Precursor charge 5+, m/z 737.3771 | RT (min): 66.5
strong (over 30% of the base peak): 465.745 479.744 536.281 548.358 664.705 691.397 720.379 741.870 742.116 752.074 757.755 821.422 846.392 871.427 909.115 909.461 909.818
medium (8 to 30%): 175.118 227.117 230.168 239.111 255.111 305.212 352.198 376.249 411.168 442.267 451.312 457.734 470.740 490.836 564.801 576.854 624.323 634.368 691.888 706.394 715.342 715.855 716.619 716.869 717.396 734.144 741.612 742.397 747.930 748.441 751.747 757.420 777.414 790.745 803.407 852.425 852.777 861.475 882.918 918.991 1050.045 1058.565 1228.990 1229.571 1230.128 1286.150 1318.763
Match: [TMTpro]-ATAGDTHLGGEDFDNRLVNHFVEEFK[TMTpro]R [90%]
Modified residues: a TMTpro tag on the N-terminus and a TMTpro tag on K26; Molecular formula: C150[13C]14H250N42[15N]4O50; Matched intensity: 48%; Backbone bonds with an ion: 11 of 26; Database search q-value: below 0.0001; Order not shown by the fragments: T2-D5, G10-D12, F13-D14, N15-R16, L17-E23, E24-K26
Marked peaks: 175.118 y1+ | 239.111 internal TH | 305.212 tag ion | 352.198 internal THL | 376.249 b1+ | 442.267 y4++ | 470.740 b7-H2O++ | 479.744 b7++ | 536.281 b8++ | 564.801 b9++ | 664.705 y13+++ | 715.342 b12++ | 720.379 b5+ | 752.074 y15+++ | 803.407 b6-H2O+ | 821.422 b6+ | 846.392 b14++ | 852.425 y18+++ | 861.475 y11++ | 871.427 y19+++ | 909.115 y20+++

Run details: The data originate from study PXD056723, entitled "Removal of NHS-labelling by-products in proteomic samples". The study covers Homo sapiens and Bos taurus. The study develops a post-labelling treatment to reverse over-labelling of serine, threonine and tyrosine residues by NHS-ester isobaric (TMT) reagents, aiming to improve identification and quantitation. A BSA/casein digest was treated with methanol, ammonium hydroxide, hydroxylamine or methylamine, and TMTpro-labelled Expi293 human cell peptides were quenched with Tris, hydroxylamine or methylamine, then pooled and phospho-enriched to test compatibility with phosphopeptides. Digest: trypsin. MS instrument: Orbitrap Ascend | fragmentation: HCD.